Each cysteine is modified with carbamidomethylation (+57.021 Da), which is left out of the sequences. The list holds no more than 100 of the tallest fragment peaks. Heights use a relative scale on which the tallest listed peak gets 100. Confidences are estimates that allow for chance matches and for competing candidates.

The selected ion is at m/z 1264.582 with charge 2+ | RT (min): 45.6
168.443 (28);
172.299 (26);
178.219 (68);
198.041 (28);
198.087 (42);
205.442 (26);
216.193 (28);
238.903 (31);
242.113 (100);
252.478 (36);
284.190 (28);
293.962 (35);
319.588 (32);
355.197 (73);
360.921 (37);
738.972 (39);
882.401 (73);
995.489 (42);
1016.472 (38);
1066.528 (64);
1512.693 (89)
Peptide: [Delta:H(2)C(2)]-TNIFADDNVSSSNAALGTYASNNR, 0.35
Precursor neutral mass: 2527.149 Da
Peak assignments:
  242.113 b2
  355.197 b3
  882.401 y8
  995.489 y9
  1016.472 b9
  1066.528 y10
  1512.693 y15

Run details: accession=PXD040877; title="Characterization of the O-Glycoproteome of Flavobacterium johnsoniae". The material is from Flavobacterium johnsoniae UW101. Proteolytic enzyme: trypsin. Instrument of acquisition: Orbitrap Fusion Lumos.